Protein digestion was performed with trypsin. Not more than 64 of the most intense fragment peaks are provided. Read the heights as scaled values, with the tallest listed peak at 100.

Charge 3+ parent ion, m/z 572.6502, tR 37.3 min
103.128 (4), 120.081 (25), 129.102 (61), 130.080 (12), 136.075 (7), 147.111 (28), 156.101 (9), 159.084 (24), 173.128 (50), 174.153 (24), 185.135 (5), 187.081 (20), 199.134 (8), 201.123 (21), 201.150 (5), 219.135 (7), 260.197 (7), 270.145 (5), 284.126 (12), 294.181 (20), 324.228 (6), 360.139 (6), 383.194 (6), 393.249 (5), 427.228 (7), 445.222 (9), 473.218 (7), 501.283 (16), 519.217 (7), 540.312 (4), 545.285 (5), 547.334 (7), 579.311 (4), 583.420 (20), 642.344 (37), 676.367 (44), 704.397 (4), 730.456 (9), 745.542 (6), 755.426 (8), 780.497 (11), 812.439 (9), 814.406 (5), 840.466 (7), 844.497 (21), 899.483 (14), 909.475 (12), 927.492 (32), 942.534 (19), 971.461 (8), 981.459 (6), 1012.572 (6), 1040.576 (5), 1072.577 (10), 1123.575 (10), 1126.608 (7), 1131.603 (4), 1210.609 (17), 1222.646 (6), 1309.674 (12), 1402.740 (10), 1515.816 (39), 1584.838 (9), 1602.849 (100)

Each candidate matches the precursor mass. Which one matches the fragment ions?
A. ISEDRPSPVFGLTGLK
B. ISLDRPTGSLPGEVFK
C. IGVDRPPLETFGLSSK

Candidate B, ISLDRPTGSLPGEVFK. Matches among the b and y ions: 5 for A, 13 for B and 2 for C.

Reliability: 99%
Identified fragments:
- 120.081: imm F
- 129.102: y1-H2O
- 147.111: y1
- 173.128: a2
- 201.123: b2
- 284.126: int PGE
- 294.181: y2
- 383.194: int PGEV
- 393.249: y3
- 579.311: y5
- 676.367: y6
- 840.466: b8
- 909.475: b9-H2O
- 927.492: b9
- 1012.572: a10
- 1040.576: b10
- 1131.603: y11
- 1402.740: y13
- 1515.816: y14
- 1584.838: y15-H2O
- 1602.849: y15